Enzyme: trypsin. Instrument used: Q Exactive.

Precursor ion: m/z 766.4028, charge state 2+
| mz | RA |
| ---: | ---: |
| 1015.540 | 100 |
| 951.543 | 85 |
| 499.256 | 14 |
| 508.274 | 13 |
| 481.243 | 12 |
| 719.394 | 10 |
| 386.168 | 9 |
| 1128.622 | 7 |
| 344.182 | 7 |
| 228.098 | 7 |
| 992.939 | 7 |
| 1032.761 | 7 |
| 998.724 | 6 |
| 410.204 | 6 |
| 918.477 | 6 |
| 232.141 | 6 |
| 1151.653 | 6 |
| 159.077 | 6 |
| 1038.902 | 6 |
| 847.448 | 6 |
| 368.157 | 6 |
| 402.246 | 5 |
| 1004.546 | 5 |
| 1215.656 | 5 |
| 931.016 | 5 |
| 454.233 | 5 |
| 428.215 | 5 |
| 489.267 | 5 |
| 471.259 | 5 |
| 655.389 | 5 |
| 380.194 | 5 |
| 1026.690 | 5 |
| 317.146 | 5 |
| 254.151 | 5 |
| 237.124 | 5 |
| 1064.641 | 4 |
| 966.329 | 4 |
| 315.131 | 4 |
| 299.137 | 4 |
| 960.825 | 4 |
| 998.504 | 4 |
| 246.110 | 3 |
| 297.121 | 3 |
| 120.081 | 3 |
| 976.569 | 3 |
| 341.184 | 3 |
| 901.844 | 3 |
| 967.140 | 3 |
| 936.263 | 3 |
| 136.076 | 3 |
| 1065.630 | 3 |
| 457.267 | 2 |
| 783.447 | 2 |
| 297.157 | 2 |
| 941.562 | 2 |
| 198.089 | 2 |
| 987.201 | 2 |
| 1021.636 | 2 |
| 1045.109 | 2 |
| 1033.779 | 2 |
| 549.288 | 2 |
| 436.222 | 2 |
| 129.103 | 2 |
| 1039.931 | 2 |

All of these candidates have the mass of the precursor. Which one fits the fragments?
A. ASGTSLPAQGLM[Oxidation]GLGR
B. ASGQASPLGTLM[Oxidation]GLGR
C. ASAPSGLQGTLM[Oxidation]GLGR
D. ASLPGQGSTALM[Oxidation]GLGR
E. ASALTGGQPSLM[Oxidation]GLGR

Pick A, ASGTSLPAQGLM[Oxidation]GLGR. The number of matched b and y ions is 12 for A, 4 for B, 4 for C, 4 for D and 4 for E.

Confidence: 99%
Labelled peaks: 232.141 y2; 402.246 y4; 549.288 y5; 719.394 y7; 847.448 y8; 918.477 y9; 1015.540 y10; 508.274 y10^2; 1128.622 y11; 1215.656 y12; 159.077 b2; 317.146 b4; 655.389 y7-CH4SO; 783.447 y8-CH4SO; 951.543 y10-CH4SO; 998.504 y10-NH3; 1151.653 y12-CH4SO; 198.089 b3-H2O; 299.137 b4-H2O; 386.168 b5-H2O; 499.256 b6-H2O; 228.098 internal SGT-H2O; 246.110 internal SGT; 297.157 internal PAQ